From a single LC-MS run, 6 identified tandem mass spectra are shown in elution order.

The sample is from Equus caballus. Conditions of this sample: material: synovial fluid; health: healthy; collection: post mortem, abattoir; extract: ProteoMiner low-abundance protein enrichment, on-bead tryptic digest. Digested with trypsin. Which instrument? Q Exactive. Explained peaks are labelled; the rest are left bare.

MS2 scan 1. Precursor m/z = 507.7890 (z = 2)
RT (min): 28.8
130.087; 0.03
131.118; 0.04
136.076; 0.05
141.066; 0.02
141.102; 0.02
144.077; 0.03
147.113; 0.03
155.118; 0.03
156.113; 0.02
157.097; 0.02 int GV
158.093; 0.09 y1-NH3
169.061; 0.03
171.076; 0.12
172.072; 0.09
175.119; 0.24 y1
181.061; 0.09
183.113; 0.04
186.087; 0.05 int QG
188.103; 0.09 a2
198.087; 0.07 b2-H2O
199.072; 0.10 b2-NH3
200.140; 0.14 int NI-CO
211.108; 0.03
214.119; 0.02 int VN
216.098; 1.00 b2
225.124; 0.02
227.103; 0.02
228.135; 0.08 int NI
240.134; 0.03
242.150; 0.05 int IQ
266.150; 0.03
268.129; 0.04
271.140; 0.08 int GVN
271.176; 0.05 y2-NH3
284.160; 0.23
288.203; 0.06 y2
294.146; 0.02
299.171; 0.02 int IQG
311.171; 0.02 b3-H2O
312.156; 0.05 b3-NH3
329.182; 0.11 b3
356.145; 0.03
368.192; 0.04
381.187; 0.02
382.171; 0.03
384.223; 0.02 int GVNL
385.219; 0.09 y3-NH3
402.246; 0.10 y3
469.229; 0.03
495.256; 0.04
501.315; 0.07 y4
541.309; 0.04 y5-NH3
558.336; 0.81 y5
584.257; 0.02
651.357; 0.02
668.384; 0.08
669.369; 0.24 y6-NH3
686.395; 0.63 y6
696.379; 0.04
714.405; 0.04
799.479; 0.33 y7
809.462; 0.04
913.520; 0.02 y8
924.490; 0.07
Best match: TNIQGVNLR, probability 99%
Mods: none; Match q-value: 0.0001; Observed mass: 1013.563 Da

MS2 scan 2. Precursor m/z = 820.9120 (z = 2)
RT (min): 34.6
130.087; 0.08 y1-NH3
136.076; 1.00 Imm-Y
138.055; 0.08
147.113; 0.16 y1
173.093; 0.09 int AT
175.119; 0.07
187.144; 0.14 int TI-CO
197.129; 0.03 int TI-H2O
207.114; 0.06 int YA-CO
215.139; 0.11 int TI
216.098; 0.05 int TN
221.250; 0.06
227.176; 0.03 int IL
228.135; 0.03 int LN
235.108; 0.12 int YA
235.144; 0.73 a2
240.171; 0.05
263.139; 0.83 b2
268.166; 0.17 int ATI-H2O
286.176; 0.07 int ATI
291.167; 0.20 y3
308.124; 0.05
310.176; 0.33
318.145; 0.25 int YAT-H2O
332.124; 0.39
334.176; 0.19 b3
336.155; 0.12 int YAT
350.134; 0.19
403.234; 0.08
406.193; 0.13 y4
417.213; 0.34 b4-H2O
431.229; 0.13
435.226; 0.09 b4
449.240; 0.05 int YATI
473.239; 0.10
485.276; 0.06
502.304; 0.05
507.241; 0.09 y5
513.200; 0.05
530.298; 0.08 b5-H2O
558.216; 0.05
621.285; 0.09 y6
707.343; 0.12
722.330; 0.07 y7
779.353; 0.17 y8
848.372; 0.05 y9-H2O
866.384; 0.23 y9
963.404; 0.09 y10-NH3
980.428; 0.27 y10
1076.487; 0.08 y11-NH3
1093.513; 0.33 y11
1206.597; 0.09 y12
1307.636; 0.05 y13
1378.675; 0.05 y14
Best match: VYATILNSGTNTDGSK, probability 99%
Mods: none; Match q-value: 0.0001; Observed mass: 1639.809 Da

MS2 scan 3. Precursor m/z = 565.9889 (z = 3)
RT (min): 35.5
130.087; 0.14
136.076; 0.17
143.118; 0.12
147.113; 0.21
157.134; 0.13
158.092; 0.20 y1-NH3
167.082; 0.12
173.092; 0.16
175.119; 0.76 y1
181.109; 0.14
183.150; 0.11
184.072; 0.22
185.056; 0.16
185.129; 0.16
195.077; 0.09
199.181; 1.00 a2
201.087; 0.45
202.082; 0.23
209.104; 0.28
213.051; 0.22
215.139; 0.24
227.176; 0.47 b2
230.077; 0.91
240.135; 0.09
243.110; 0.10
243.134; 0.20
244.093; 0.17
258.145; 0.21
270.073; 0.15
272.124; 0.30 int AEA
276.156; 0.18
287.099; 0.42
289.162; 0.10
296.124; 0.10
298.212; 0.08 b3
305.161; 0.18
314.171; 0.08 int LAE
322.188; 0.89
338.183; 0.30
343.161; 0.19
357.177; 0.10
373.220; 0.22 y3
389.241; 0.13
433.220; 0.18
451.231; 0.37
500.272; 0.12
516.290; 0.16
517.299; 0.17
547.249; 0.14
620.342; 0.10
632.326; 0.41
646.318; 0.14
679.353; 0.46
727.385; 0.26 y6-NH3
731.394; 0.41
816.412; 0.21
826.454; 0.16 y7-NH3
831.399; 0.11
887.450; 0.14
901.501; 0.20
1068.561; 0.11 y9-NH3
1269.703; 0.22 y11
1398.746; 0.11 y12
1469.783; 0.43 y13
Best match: LLAEALNQVSQRPTR, probability 90%
Mods: none; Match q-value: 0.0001; Observed mass: 1694.945 Da

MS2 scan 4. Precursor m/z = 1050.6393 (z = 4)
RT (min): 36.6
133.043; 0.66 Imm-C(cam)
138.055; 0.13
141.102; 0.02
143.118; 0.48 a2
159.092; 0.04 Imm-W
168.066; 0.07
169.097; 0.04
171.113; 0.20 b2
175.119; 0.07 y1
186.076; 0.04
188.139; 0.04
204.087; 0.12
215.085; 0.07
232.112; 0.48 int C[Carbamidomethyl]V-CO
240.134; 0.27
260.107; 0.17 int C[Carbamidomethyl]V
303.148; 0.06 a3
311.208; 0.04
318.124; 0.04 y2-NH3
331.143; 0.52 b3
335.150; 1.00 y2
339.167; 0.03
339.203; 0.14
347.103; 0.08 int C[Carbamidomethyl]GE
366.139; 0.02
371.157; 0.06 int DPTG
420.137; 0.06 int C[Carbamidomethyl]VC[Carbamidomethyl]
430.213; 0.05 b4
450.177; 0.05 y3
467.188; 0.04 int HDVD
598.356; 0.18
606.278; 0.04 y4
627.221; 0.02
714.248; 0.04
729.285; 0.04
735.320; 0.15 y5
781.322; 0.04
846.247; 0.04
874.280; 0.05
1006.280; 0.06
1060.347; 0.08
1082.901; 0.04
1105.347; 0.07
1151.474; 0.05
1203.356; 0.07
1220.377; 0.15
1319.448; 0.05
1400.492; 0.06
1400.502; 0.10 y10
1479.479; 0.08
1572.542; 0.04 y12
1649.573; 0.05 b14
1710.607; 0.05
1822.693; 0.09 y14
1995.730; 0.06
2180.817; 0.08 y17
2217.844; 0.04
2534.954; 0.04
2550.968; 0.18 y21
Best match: GIC[Carbamidomethyl]VC[Carbamidomethyl]GEC[Carbamidomethyl]SC[Carbamidomethyl]HDVDPTGDWGDIHGDTC[Carbamidomethyl]EC[Carbamidomethyl]DERDC[Carbamidomethyl]R, probability 90%
Mods: carbamidomethylation on C3, carbamidomethylation on C5, carbamidomethylation on C8, carbamidomethylation on C10, carbamidomethylation on C27, carbamidomethylation on C29 and carbamidomethylation on C34; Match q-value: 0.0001; Observed mass: 4198.528 Da

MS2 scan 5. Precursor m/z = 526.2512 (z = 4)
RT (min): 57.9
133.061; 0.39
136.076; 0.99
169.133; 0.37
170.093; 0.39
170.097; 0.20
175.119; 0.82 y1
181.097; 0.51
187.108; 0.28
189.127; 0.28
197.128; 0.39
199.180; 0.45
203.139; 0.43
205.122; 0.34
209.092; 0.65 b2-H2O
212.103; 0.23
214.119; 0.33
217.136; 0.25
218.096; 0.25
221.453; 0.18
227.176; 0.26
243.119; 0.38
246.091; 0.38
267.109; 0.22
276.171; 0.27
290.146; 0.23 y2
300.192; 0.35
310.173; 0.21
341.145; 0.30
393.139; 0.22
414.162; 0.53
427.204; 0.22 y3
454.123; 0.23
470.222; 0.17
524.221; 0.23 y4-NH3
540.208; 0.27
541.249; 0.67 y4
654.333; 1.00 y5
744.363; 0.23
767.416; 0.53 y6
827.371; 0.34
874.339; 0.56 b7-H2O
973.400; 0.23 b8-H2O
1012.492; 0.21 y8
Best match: EPDC[Carbamidomethyl]FKDVVNMLLNHDR, probability 90%
Mods: carbamidomethylation on C4; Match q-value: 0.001; Observed mass: 2100.976 Da

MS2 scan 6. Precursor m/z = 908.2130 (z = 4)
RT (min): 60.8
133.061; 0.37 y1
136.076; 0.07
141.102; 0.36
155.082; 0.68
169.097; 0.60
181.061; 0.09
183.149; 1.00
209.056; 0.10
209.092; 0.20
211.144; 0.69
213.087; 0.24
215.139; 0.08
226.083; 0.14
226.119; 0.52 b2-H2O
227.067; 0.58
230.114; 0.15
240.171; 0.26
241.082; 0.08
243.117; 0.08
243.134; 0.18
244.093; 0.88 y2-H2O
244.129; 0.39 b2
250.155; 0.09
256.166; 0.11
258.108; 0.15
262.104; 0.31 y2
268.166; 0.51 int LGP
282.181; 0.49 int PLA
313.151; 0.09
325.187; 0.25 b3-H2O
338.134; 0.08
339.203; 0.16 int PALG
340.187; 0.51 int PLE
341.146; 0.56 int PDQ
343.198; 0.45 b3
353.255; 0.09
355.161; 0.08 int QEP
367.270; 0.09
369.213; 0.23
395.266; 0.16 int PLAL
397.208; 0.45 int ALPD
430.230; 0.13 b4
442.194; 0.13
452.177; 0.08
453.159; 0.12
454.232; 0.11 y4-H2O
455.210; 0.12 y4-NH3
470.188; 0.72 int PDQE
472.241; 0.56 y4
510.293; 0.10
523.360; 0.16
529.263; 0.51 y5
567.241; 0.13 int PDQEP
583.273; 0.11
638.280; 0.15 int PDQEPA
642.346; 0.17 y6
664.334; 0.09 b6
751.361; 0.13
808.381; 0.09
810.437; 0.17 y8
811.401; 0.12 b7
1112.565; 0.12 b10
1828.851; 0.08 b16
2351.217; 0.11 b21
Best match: DKVSSFFSTLKEESQDKPLALPDQEPALGPLEN, probability 90%
Mods: none; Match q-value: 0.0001; Observed mass: 3628.823 Da